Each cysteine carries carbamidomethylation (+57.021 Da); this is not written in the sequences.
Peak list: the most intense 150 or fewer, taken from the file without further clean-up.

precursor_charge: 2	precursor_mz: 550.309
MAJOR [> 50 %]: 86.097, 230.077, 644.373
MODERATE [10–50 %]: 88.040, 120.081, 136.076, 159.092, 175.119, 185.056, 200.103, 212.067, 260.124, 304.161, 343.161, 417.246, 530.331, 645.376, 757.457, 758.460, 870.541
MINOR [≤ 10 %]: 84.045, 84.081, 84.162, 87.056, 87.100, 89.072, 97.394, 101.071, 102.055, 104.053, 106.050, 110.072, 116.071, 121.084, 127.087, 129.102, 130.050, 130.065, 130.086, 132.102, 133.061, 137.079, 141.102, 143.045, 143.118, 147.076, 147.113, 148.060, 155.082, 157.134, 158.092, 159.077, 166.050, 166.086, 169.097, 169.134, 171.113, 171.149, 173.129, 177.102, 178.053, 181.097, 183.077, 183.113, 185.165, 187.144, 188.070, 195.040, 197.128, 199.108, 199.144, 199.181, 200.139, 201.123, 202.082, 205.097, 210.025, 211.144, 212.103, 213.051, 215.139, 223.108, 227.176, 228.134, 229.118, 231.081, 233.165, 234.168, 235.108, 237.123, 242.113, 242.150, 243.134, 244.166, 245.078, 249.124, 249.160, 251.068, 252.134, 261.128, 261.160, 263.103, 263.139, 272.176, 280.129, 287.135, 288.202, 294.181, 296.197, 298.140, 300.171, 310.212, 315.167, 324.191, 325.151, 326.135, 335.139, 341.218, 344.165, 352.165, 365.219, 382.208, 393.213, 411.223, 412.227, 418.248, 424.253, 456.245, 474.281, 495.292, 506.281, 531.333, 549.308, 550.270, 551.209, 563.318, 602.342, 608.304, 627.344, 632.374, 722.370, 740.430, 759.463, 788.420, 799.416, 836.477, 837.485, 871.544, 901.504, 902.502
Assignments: y1 +R 175.119; y2 +E 304.161; y3 +L 417.246; y4 +L 530.331; y5 +N 644.373; y6 +L 757.457; y7 +L 870.541; b2 +DN 230.077; b3 +L 343.161; b4 +L 456.245; y1-NH3 158.092; y2-NH3 287.135; y5-NH3 627.344; y6-NH3 740.430; b2-H2O 212.067; b2-NH3 213.051; b3-H2O 325.151; b3-NH3 326.135; a1 88.040; a2 202.082; a3 315.167; int LL-CO 199.181; int NL-CO 200.139; int LE-CO 215.139; int LL 227.176; int NL 228.134; int LE 243.134; int NLL 341.218; immonium E-H2O 84.045; immonium L/I 86.097; immonium N 87.056; immonium E 102.055; immonium L/I isotope 87.100; b2 isotope 231.081; b3 isotope 344.165; y3 isotope 418.248; y4 isotope 531.333; y5 isotope 645.376; y6 isotope 758.460; y6 2nd isotope 759.463; y7 isotope 871.544
Possible sequences:
1. DNLLNLLER (very high)
Chemical formula: C47H82N14O16
Calculated monoisotopic mass: 1098.6033 Da
Bonds covered: 7 of 8
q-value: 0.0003
Protein match: Uncharacterized protein (PLOB_00042959, A0ABN8MYN3)
Position in protein: 123-131
Precursor neutral mass: 1098.603 Da
Order not shown by the fragments: D1-N2

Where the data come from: The sample was sourced from Porites lobata. Sample conditions: material: coral fragment; extract: host S9 post-mitochondrial protein fraction, tryptic digest. The sample was digested using trypsin. Spectra from Q Exactive, fragmentation method HCD.